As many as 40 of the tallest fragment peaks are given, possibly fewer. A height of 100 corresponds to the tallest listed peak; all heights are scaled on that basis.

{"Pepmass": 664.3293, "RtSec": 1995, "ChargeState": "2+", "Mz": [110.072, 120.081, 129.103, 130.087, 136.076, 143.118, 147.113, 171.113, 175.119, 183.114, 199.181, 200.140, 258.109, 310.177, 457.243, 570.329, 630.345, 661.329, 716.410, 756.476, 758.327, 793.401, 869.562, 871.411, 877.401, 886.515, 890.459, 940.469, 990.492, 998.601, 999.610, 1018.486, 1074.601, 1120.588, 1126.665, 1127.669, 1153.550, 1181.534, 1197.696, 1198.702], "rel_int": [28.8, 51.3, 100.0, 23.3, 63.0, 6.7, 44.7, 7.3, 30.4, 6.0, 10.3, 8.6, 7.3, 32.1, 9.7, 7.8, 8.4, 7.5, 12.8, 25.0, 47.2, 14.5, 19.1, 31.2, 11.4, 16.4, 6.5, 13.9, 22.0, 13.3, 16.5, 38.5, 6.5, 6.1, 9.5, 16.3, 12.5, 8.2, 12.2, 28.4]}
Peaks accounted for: y1-H2O (129.10), imm. Y (136.08), imm. F (120.08), b6 (758.33), y1 (147.11), b8 (1018.49), y2 (310.18), b7 (871.41), y1-NH3 (130.09), a8 (990.49), a9 (1153.55), y3 (457.24), b9 (1181.53), y4 (570.33)
Call: EREVEDLFYK, probability 0.90
Chemical formula: C60H90N14O20 | Monoisotopic mass: 1326.6456 Da | Error: -1.2 ppm | Share of listed intensity explained: 58% | Cleavages seen: 4 of 9 | Neutral mass: 1326.644 Da

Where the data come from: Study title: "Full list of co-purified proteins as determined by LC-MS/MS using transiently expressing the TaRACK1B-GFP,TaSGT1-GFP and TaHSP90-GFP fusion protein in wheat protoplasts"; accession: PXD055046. Species: Triticum aestivum. Recorded for this sample: material: protoplasts; genotype: transient expression of TaSGT1-GFP; treatment: bait TaSGT1-GFP; time: 16 h after transfection; extract: immunoprecipitation eluate. The protein sample was treated with trypsin for digestion. Fragmentation mode: HCD.